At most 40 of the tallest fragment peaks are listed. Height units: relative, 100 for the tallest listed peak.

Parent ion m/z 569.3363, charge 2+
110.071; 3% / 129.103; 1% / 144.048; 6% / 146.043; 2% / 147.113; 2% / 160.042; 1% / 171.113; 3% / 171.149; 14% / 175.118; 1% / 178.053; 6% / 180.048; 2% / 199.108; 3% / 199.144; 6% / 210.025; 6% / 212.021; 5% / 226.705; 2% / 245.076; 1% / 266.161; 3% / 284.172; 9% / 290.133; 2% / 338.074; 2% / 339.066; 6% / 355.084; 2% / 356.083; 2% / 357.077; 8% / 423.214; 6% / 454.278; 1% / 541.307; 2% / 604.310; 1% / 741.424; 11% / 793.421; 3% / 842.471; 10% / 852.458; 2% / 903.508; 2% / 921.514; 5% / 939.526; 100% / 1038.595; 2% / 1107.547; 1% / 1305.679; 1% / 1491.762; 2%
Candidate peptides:
1. VVPTSLSHGIK - very strong
Calculated monoisotopic mass: 1136.6554 Da | Precursor error: +2.4 ppm | Explained intensity: 66% | Bonds covered: 7 of 10 | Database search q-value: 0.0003 | Source protein: Ubiquitin carboxyl-terminal hydrolase 20 (USP20, Q9Y2K6) | Measured neutral mass: 1136.658 Da
Annotation: 110.071 H immonium, 129.103 y1-H2O, 147.113 y1, 171.113 int GI, 171.149 a2, 199.108 int PT, 199.144 b2, 454.278 y4, 541.307 y5, 741.424 y7, 842.471 y8, 921.514 y9-H2O, 939.526 y9, 1038.595 y10

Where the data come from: The sample was obtained from Homo sapiens. Recorded for this sample: material: cell lysate immunoprecipitate; genotype: USP20-Flag overexpression; treatment: anti-Flag (USP20-Flag) pull-down. The proteins had been digested by trypsin. For these measurements the instrument was Orbitrap Exploris 480. These are deconvoluted peaks, so an ion of higher charge, the precursor included, can appear at its 1+ m/z.